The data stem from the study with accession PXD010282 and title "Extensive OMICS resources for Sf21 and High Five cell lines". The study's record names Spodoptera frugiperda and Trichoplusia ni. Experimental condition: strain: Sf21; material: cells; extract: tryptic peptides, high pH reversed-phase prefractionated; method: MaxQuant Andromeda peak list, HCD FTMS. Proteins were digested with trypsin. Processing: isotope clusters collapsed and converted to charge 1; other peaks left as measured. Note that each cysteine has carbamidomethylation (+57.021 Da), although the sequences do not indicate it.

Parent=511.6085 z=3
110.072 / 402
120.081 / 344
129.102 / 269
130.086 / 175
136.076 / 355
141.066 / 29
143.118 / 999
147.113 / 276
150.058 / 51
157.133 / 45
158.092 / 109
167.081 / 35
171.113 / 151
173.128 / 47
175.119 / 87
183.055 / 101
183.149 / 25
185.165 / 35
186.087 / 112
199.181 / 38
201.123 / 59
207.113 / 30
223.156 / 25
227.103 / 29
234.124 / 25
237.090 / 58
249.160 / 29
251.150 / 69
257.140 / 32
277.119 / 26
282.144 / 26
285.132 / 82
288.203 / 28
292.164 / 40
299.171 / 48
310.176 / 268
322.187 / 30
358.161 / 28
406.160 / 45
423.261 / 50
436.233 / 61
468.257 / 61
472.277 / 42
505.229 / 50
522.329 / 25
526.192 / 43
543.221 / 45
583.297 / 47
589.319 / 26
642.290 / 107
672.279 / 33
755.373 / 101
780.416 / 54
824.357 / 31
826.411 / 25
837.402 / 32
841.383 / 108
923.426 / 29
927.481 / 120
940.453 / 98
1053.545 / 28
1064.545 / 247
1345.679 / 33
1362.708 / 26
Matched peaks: 147.113 -> y1, 310.176 -> y2, 423.261 -> y3, 522.329 -> y4, 780.416 -> y6, 927.481 -> y7, 1064.545 -> y8, 589.319 -> y9++, 1362.708 -> y11, 171.113 -> b2, 129.102 -> y1-H2O, 130.086 -> y1-NH3, 292.164 -> y2-H2O, 1345.679 -> y11-NH3, 143.118 -> a2, 158.092 -> internal NA-CO, 186.087 -> internal NA, 223.156 -> internal LH-CO, 251.150 -> internal LH, 257.140 -> internal HF-CO, 277.119 -> internal FE, 285.132 -> internal HF, 299.171 -> internal LNA, 322.187 -> internal ALH, 358.161 -> internal EEV, 406.160 -> internal FEE, 436.233 -> internal NALH, 505.229 -> internal FEEV, 543.221 -> internal HFEE, 110.072 -> imm(H), 120.081 -> imm(F), 136.076 -> imm(Y)
Match: GLNALHFEEVIYK
Estimated probability: 99%
Formula: C72H109N17O20
Mass error: +0.1 ppm
Explained intensity: 75%
Bond coverage: 9 of 12
Order not shown by the fragments: G1-L2, N3-A4